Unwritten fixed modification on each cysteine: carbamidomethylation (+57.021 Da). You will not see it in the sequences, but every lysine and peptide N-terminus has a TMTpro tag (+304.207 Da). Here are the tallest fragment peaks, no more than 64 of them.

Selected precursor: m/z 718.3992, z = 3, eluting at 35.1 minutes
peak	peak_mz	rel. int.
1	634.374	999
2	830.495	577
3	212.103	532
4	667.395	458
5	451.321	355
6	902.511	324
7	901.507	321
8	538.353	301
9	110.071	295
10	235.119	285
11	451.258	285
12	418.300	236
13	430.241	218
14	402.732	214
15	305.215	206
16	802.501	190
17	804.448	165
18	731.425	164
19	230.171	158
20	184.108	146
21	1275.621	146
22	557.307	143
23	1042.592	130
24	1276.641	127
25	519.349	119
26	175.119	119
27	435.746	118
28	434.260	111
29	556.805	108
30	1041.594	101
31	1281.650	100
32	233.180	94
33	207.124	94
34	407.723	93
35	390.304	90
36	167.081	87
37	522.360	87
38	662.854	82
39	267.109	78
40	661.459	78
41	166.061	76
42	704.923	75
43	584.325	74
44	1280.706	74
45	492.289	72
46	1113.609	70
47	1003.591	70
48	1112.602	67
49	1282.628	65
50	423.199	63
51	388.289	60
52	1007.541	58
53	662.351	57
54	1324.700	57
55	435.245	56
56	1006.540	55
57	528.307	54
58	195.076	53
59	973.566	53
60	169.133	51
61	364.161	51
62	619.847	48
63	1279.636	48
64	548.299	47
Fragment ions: immonium H = 110.07 | PN-28 internal = 184.11 | PH-28 internal = 207.12 | PN internal = 212.10 | PH internal = 235.12 | HE internal = 267.11 | cleaved tag = 305.22 | PHE internal = 364.16 | a1 = 390.30 | y4^2 = 402.73 | b1 = 418.30 | PNPN internal = 423.20 | y5^2 = 451.26 | y1 = 451.32 | b2 = 519.35 | y2 = 538.35 | y7^2 = 556.81 | y7^2 13C = 557.31 | b3 = 634.37 | y9^2 = 662.35 | y9^2 13C = 662.85 | y3 = 667.40 | b4 = 731.43 | a5 = 802.50 | y4 = 804.45 | b5 = 830.50 | y5 = 901.51 | y5 13C = 902.51 | b7 = 1041.59 | b7 13C = 1042.59 | y7 = 1112.60 | y7 13C = 1113.61
Assignment: LTDPVPNPNPHESK (confidence 99%)
Molecular formula: C83[13C]14H155N21[15N]4O29 | Monoisotopic mass: 2152.1774 Da | Bonds covered: 11 of 13 | From protein: 1-phosphatidylinositol 4,5-bisphosphate phosphodiesterase gamma-2 (PLCG2, P16885) | Taxon: Homo sapiens | Neutral mass: 2152.176 Da

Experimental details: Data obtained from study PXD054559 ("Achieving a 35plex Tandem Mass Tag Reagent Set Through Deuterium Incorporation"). The sample originates from Homo sapiens. Enzyme: trypsin. Dissociation method: HCD.